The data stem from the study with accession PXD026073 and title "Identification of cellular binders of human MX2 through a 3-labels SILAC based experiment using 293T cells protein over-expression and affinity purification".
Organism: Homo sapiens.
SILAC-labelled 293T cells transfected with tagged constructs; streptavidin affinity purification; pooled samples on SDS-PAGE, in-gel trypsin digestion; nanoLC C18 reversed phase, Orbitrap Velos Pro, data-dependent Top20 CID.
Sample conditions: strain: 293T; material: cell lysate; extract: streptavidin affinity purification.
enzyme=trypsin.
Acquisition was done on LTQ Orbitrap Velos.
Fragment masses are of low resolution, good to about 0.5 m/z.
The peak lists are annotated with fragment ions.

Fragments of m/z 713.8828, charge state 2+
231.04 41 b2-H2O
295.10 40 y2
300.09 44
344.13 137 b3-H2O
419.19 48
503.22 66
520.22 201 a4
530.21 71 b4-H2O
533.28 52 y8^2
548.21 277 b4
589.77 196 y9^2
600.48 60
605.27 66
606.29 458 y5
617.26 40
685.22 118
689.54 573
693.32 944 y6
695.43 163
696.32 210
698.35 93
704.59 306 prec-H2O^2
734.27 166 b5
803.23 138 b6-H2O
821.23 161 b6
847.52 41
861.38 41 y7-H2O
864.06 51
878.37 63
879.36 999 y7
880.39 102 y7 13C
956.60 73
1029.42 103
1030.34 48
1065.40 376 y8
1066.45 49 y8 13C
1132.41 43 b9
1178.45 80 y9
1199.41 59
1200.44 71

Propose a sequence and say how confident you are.
1) FTLWWSPTINR(+6)	0.99

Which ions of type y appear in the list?
y2, y5, y6, y7, y8 and y9.

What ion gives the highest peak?
The m/z 879.36 peak is y7, meaning the last 7 residues (WSPTINR), charge 1+.

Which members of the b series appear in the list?
b4, b5, b6 and b9.